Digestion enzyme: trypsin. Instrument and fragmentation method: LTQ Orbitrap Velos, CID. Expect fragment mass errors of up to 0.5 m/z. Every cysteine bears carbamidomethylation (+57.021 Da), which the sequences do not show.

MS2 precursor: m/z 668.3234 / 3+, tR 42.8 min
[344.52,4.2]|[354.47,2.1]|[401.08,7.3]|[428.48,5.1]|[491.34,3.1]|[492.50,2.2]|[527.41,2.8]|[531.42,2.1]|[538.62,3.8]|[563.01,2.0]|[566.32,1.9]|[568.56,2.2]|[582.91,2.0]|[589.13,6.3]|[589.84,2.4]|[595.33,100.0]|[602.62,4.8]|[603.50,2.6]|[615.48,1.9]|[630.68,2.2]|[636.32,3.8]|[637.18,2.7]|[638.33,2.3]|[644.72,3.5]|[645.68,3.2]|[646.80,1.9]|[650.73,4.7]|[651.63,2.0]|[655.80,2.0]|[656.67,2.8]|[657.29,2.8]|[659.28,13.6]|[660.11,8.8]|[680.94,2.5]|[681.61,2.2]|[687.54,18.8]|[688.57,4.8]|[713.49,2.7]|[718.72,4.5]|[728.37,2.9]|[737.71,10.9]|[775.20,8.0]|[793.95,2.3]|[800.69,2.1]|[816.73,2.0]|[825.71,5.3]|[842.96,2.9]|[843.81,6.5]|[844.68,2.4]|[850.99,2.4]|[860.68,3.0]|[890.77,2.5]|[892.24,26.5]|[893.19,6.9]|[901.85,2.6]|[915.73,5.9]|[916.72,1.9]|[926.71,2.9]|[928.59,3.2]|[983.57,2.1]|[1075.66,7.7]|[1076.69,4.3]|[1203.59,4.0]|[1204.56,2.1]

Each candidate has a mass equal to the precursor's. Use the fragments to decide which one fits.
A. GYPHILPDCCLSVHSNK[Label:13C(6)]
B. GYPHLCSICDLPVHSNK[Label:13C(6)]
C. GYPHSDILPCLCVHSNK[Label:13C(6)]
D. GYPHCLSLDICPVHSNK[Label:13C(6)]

Candidate B: GYPHLCSICDLPVHSNK[Label:13C(6)]. b and y ions matched: 12 for A, 22 for B, 8 for C and 16 for D.

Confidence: 99%
Matched peaks: y3 = 354.47; y4 = 491.34; y9++ = 538.62; b11++ = 659.28; y6 = 687.54; y6 13C = 688.57; b6 = 728.37; y13++ = 775.20; y7 = 800.69; b14++ = 825.71; y15++ = 892.24; y8 = 915.73; y8 13C = 916.72; b8 = 928.59; y9 = 1075.66; y9 13C = 1076.69; b10 = 1203.59; b10 13C = 1204.56